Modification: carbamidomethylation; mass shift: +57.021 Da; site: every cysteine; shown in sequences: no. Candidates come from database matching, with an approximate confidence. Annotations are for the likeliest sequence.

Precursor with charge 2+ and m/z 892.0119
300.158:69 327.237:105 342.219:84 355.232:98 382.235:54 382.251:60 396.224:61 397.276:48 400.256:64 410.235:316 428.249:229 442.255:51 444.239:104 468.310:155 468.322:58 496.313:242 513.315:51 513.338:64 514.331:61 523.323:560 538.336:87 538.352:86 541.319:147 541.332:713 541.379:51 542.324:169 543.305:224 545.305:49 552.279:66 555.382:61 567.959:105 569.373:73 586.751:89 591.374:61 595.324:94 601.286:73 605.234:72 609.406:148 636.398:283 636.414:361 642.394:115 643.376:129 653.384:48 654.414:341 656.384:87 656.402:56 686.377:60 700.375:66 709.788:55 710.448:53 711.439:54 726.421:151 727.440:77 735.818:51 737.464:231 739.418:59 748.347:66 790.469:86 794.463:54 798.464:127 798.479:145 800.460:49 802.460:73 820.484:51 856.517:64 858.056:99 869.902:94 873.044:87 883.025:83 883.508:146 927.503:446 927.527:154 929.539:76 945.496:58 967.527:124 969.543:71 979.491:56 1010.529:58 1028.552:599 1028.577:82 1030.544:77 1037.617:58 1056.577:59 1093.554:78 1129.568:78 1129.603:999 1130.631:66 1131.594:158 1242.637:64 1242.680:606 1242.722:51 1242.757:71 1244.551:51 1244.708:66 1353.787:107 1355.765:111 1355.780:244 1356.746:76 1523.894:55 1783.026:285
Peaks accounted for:
444.239: y4
543.305: y5 +V
656.402: y6 +I
727.440: y7 +A
798.479: y8 +A
927.503: y9 +E
1028.552: y10 +T
1129.603: y11 +T
1242.680: y12 +I
1355.780: y13 +L
428.249: b5
541.332: b6 +L
654.414: b7 +I
856.517: b9 +TT
1056.577: b11 +EA
1010.529: y10-H2O
726.421: y14-NH3^2
410.235: b5-H2O
523.323: b6-H2O
636.414: b7-H2O
737.464: b8-H2O
967.527: b10-H2O
400.256: a5
513.338: a6
883.025: precursor-H2O^2
883.508: precursor-NH3^2
355.232: internal AGLL
397.276: internal GLLI
Best match: SVAGLLITTEAAIVEAPK
Reliability: 99%
Also possible: none in contention
Mods: none
Monoisotopic mass: 1782.0139 Da
Species: Caulobacter vibrioides
Termini: one end was not made by the enzyme
Order not fixed by the main ion series: S1-L5, E15-K18

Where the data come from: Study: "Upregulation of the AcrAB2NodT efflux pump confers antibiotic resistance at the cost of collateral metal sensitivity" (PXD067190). Sample source (organism): Caulobacter vibrioides. The study asks what physiological cost comes from constitutive upregulation of the AcrAB2NodT efflux pump in a Caulobacter vibrioides tipR deletion mutant, which is sensitive to copper and other transition metals. Whole-cell proteomes of exponential-phase cultures, treated with copper for one hour, were analysed by LC-MS/MS. Exponential cultures treated 1 h with 190 µM CuSO4, fixed in paraformaldehyde, lysed by cell disruption with SDS; FASP digestion; nanoElute C18 nano-LC on timsTOF Pro with PASEF acquisition. Recorded for this sample: material: whole cells (total protein fraction). The protein sample was treated with trypsin for digestion. The measurements were made on timsTOF Pro.